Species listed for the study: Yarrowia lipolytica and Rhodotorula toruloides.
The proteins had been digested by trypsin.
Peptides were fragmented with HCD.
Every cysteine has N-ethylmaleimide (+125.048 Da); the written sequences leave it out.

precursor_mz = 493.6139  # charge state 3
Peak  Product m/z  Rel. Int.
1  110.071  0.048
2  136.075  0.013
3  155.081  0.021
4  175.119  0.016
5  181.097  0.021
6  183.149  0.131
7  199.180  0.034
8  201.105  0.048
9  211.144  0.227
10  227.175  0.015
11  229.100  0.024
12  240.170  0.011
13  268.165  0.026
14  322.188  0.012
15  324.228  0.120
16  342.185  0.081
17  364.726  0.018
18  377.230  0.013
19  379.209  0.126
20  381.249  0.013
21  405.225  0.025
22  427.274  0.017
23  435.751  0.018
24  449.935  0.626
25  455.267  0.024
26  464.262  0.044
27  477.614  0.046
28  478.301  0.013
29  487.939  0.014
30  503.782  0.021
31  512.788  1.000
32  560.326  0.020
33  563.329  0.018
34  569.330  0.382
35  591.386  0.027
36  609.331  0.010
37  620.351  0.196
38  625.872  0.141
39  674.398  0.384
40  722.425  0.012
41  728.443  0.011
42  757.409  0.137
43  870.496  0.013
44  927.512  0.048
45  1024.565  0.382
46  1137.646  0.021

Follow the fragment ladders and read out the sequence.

The 3+ precursor at m/z 493.6139 corresponds to a neutral mass of 1477.820 Da.

y-ion series, C-terminus onward, starting at 19.018 (water plus a proton):
y1 175.119: +156.101 = R
y2 322.188: +147.069 = F
y4 563.329: +241.141 = possibly L/I + Q
y5 620.351: +57.022 = G
y6 757.409: +137.058 = H
y7 870.496: +113.087 = L/I
y8 927.512: +57.016 = G
y9 1024.565: +97.053 = P
y10 1137.646: +113.081 = L/I
The whole peptide (MH+) lies 341.18 above the last y ion, matching a gap, left open

b series, read from the N-terminus, starting from a proton (1.007):
b2 229.100: +228.093 = possibly D + L/I, or E + V, or M + P, or N + N
b3 342.185: +113.085 = L/I
b4 455.267: +113.082 = L/I
b 722.425: +267.158 = a gap, left open

Combined: <228.093>LLPGLHG<241.141>FR. These steps give only the mass of each gap. Each L may be isoleucine.

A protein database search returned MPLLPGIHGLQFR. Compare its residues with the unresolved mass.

228.093 Da is MP, whose residues add up to 228.093.
241.141 Da is LQ, whose residues add up to 241.143.
Total: 1477.823 Da calculated, 1477.820 Da from the precursor.

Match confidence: confident, 99%
Interpreted peaks: 110.071 [immonium H], 155.081 [internal-PG], 175.119 [y1], 183.149 [internal-PL-CO], 199.180 [internal-LL-CO], 201.105 [a2], 211.144 [internal-PL], 227.175 [internal-LL], 229.100 [b2], 268.165 [internal-LPG], 322.188 [y2], 324.228 [internal-PLL], 342.185 [b3], 379.209 [y6²⁺], 381.249 [internal-LLPG], 405.225 [internal-PGIH], 427.274 [a4], 435.751 [y7²⁺], 449.935 [y12³⁺], 455.267 [b4], 464.262 [y8²⁺], 478.301 [internal-PLLPG], 487.939 [precursor-NH3³⁺], 512.788 [y9²⁺], 563.329 [y4], 569.330 [y10²⁺], 591.386 [internal-PLLPGI], 620.351 [y5], 625.872 [y11²⁺], 674.398 [y12²⁺], 722.425 [b7], 757.409 [y6], 870.496 [y7], 927.512 [y8], 1024.565 [y9], 1137.646 [y10]